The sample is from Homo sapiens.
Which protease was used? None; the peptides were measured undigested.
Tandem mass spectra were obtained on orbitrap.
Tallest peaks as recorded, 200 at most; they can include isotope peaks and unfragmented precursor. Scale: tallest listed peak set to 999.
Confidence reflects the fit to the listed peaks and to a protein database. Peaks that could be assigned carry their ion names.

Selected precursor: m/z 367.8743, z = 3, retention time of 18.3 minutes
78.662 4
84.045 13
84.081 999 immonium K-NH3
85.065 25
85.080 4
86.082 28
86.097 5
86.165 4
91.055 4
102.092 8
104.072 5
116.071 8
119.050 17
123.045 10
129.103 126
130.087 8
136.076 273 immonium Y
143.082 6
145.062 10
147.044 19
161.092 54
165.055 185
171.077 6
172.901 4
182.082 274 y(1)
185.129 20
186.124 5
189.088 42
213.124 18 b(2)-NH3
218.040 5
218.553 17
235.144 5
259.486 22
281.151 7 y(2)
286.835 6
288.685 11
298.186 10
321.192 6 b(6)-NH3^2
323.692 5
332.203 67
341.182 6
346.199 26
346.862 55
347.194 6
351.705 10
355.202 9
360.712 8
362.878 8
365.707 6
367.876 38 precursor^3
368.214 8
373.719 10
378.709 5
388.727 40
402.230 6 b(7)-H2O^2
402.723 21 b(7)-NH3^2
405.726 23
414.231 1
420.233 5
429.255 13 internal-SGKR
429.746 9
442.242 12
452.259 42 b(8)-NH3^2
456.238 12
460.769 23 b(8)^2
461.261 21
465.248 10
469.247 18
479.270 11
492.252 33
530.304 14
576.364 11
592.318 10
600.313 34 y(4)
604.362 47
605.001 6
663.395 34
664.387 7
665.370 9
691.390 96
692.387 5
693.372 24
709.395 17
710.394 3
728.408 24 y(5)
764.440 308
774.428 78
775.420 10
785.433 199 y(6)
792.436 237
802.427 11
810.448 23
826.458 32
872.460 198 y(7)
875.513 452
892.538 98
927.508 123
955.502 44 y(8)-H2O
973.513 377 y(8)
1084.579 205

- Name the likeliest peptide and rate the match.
  KTSGKRYVY [confident, 99%]

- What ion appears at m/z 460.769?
  It is b(8)^2 at m/z 460.769: the first 8 residues (KTSGKRYV), charge 2+.

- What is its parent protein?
  Protein C-ets-2 (ETS2, P15036), residues 432 to 440.

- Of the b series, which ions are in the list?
  b8.

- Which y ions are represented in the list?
  y1, y2, y4, y5, y6, y7 and y8.